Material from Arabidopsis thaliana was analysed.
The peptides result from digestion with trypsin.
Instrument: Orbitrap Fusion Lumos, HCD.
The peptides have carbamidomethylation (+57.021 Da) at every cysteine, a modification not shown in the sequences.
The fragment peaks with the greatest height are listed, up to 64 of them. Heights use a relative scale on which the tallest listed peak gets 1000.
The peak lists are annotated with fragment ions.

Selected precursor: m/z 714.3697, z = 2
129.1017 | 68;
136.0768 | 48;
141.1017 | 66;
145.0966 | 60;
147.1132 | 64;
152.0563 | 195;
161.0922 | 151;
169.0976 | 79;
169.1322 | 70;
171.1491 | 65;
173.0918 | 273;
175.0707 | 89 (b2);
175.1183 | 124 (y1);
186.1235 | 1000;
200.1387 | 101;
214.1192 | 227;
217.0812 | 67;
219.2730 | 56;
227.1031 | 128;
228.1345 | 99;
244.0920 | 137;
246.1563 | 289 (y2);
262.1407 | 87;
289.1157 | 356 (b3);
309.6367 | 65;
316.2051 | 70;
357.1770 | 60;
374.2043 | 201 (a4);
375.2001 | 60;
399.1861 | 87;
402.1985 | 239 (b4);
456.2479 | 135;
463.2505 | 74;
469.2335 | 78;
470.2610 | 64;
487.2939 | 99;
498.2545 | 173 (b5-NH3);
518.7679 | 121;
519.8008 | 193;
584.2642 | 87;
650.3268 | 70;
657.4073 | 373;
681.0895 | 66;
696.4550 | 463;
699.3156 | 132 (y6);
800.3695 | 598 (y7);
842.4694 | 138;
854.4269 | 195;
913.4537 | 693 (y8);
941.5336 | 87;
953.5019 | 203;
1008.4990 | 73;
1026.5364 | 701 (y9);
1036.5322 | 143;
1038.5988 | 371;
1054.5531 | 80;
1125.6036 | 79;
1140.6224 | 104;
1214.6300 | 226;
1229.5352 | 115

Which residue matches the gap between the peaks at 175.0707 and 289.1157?
gap=114.0450; residue=asparagine (N); residue mass=114.0429

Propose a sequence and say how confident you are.
SSNILLTNSHDAR (90%)

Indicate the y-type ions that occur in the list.
y1, y2, y6, y7, y8 and y9.

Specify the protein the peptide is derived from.
Probable inactive receptor kinase RLK902 (RLK902, Q9LVI6), residues 493 to 505; the same sequence is also encoded elsewhere (other genes: 1).

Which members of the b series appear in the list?
b2, b3 and b4.